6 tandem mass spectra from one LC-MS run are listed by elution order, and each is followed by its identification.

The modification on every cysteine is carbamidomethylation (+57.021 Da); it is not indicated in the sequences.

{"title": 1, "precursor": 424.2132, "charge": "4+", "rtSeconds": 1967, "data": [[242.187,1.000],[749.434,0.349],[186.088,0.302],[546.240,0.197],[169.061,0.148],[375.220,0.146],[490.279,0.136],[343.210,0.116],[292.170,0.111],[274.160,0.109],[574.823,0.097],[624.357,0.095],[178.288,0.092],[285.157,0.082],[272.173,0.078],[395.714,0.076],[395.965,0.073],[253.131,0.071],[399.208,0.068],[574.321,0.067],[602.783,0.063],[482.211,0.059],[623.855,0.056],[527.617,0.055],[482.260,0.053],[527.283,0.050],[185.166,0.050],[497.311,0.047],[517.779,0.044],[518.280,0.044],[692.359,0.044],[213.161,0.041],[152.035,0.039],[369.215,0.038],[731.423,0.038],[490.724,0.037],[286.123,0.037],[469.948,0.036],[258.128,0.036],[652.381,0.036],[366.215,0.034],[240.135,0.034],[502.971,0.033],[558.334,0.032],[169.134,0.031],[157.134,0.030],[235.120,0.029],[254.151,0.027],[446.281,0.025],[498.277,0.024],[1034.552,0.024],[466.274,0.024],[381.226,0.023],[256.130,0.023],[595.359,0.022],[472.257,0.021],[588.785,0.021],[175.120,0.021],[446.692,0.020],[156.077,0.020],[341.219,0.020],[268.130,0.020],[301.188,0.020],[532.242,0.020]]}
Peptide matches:
1) VMHSGAGHDAQIFAPR (90%)
Elemental formula: C73H112N24O21S
Calculated monoisotopic mass: 1692.8155 Da
Species: Escherichia coli
Explained peaks: b11^2 (546.24), y4 (490.28), y3 (343.21), y2 (272.17), b12^2 (602.78), b10^2 (482.21), y6 (731.42), y6^2 (366.22), y1 (175.12), b9^2 (446.69)

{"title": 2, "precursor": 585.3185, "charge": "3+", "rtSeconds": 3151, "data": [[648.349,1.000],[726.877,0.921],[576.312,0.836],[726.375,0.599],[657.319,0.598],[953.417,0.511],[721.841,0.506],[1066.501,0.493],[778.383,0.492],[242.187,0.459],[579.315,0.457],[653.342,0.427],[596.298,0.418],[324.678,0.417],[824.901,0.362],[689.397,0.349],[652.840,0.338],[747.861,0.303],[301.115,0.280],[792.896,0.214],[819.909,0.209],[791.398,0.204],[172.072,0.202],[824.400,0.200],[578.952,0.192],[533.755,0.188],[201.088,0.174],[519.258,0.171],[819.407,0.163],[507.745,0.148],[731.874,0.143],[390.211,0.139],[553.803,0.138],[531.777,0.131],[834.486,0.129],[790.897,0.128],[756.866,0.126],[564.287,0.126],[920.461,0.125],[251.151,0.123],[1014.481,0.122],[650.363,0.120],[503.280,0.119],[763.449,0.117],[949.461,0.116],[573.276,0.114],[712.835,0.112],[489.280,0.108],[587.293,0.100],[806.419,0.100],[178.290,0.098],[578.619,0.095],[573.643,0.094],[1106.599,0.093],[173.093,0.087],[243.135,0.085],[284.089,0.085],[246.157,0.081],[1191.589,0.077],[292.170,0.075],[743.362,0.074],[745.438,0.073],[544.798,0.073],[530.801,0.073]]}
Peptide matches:
1) LHLAQSLANGTPYVNR (99%)
Elemental formula: C77H124N24O23
Calculated monoisotopic mass: 1752.9271 Da
Species: Escherichia coli
Explained peaks: y5 (648.35), p-H2O^3 (579.32), y5^2 (324.68), b11^2 (553.80), b8 (834.49), y8 (920.46), b2 (251.15), b6 (650.36), b10^2 (503.28), b7 (763.45), y7 (806.42), b11 (1106.60), b7-H2O (745.44), b11-H2O^2 (544.80)
Likely also present: AVVMDHDANIISVSQR/3 at m/z 585.63, with y3 (390.21), y4 (489.28), y5 (576.31), y6 (689.40), b9 (953.42), b10 (1066.50)

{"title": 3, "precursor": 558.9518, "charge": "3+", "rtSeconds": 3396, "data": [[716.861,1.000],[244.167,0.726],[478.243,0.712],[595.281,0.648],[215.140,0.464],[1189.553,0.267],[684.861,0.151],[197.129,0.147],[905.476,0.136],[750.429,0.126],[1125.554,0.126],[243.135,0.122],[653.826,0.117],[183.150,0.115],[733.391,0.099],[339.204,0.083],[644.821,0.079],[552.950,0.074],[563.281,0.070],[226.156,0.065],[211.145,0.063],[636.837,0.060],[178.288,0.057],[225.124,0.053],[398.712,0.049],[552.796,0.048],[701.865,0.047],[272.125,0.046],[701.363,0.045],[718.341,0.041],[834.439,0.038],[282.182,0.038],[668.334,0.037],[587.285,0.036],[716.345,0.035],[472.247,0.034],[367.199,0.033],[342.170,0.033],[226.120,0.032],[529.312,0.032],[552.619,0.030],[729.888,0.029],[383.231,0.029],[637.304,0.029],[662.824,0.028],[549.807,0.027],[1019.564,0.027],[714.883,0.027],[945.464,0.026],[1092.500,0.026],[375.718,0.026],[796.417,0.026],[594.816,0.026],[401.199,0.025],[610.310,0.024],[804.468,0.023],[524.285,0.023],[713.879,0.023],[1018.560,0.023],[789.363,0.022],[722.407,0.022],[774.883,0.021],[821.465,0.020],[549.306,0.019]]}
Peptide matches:
1) EIPM(ox)RPGQLFMDPK (90%)
Elemental formula: C74H119N19O21S2
Calculated monoisotopic mass: 1673.8269 Da
Explained peaks: y12^2 (716.86), y2 (244.17), y12^3 (478.24), a2 (215.14), y12-CH4SO^2 (684.86), b2 (243.14), p-H2O^3 (552.95), y2-H2O (226.16), b2-H2O (225.12), y11^2 (668.33), b12^2 (716.35), y3-NH3 (342.17), y5 (637.30), y10^2 (594.82), internal-PM(ox)R (401.20)

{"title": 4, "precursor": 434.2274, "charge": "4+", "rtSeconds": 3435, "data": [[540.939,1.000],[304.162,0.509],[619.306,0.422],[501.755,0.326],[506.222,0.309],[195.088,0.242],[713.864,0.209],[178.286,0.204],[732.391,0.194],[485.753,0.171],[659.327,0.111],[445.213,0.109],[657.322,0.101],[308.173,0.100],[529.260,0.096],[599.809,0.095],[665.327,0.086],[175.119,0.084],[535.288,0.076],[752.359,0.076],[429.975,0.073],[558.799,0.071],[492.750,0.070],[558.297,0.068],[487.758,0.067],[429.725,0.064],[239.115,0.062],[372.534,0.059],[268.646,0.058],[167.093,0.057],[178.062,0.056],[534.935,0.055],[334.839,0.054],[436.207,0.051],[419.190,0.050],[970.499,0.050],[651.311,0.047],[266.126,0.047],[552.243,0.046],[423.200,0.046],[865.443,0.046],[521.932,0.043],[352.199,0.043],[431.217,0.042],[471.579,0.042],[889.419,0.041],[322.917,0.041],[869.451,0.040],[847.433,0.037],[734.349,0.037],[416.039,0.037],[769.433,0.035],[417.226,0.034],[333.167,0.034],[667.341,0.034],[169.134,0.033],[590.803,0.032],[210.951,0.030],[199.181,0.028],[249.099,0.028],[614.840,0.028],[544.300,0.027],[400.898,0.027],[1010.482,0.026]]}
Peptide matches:
1) IGHLDEVTHIISDER (99%)
Elemental formula: C74H120N22O26
Calculated monoisotopic mass: 1732.8744 Da
Species: Escherichia coli
Explained peaks: y14^3 (540.94), y2 (304.16), y5 (619.31), b9^2 (501.76), y4 (506.22), internal-GH (195.09), y12^2 (713.86), y6 (732.39), y8^2 (485.75), y11^2 (657.32), b3 (308.17), y10^2 (599.81), b6 (665.33), y1 (175.12), y9^2 (535.29), p-NH3^4 (429.98), b10^2 isotope (558.80), b9-H2O^2 (492.75), b10^2 (558.30), p-H2O^4 (429.73), internal-TH (239.12), b10^3 (372.53), b5^2 (268.65), internal-GH-CO (167.09), b9^3 (334.84), y3 (419.19), y8 (970.50), internal-GHLD (423.20), b8 (865.44), y13^3 (521.93), internal-THI (352.20), y7 (869.45), b8-H2O (847.43), b6^2 (333.17), y10-H2O^2 (590.80), b11^2 (614.84)

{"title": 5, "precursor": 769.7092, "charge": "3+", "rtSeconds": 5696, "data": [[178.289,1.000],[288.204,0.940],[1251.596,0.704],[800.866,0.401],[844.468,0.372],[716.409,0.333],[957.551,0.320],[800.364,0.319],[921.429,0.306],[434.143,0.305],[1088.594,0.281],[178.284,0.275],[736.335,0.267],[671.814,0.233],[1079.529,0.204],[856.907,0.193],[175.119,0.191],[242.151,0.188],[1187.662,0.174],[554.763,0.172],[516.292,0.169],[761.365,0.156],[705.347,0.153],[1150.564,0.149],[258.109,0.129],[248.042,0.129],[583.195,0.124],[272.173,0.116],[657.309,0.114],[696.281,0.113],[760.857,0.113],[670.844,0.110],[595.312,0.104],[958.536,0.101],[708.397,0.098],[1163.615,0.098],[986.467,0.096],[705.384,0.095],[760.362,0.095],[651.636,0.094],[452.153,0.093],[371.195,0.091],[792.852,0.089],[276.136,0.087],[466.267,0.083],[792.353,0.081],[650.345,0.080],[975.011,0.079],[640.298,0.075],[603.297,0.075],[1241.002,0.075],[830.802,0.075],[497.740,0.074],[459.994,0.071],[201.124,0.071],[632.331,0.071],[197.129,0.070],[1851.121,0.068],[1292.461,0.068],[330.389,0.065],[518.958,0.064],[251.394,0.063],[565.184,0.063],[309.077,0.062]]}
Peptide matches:
1) (pyro)-QLLQELQESFGGPTGEHNSPR (90%)
Elemental formula: C99H151N29O35
Calculated monoisotopic mass: 2306.0927 Da
Species: Escherichia coli
Explained peaks: y15^2 isotope (800.87), y15^2 (800.36), y17^2 (921.43), y14^2 (736.34), y13^2 (671.81), y16^2 (856.91), y1 (175.12), y11^2 (554.76), y2 (272.17), y18^3 (657.31), b5 (595.31), b6 (708.40), b4 (466.27), y9^2 (497.74), a2 (197.13)

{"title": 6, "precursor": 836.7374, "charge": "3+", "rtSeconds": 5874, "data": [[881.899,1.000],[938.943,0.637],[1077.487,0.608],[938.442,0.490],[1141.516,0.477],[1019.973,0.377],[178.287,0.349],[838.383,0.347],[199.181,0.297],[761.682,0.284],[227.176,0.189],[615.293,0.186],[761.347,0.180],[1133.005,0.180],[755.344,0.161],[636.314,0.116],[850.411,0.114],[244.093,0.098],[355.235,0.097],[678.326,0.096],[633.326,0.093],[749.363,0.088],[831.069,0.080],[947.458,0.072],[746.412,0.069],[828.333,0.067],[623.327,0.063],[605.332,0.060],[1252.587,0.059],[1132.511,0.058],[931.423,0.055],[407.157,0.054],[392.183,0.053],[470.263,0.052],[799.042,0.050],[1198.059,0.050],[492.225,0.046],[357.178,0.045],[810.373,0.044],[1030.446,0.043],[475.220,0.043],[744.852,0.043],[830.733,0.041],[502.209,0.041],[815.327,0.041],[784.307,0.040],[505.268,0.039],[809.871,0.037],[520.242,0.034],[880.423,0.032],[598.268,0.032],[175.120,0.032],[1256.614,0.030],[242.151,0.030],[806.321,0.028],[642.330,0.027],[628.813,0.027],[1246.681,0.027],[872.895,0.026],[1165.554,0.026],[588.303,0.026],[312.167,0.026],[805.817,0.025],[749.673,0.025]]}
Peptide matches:
1) LLQDYISGMTDLYAWDEYRR (99%)
Elemental formula: C113H166N28O35S
Calculated monoisotopic mass: 2507.1791 Da
Species: Escherichia coli
Explained peaks: y14^2 (881.90), y15^2 isotope (938.94), y17^2 (1077.49), y15^2 (938.44), y18^2 (1141.52), y16^2 (1019.97), y13^2 (838.38), a2 (199.18), y18^3 isotope (761.68), b2 (227.18), y18^3 (761.35), y18-NH3^2 (1133.01), y9^2 (636.31), internal-QD (244.09), b3 (355.24), b5 (633.33), p-H2O^3 isotope (831.07), b6 (746.41), y4 (623.33), a5 (605.33), y18-H2O^2 (1132.51), internal-QDY (407.16), internal-DYI (392.18), b4 (470.26), y19^3 (799.04), y19^2 (1198.06), internal-LQD (357.18), y12^2 isotope (810.37), p-H2O^3 (830.73), y12^2 (809.87), internal-LQDY (520.24), y1 (175.12), internal-LQ (242.15), y14-H2O^2 (872.90), y4^2 (312.17)
Likely also present: NLCNIPCSALLSSDITASVNCAK/3 at m/z 836.74, with y4 (492.23), b4 (502.21), b5 (615.29), y6 (678.33), y7 (749.36), y8 (850.41), b9 (1030.45), y11 (1165.55), y12 (1252.59), b11 (1256.61)

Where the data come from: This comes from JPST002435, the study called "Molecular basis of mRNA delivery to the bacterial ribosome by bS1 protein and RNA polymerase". Source species: Escherichia coli. Whole-cell cross-linking of E. coli, RpoB pull-down, digestion, peptide size-exclusion chromatography fractionation; LC-MS/MS on Orbitrap Fusion Lumos. Conditions of this sample: fraction: peptide SEC fraction 10. Protease used: trypsin. The instrument in this experiment was Orbitrap Fusion Lumos; ions were fragmented by HCD.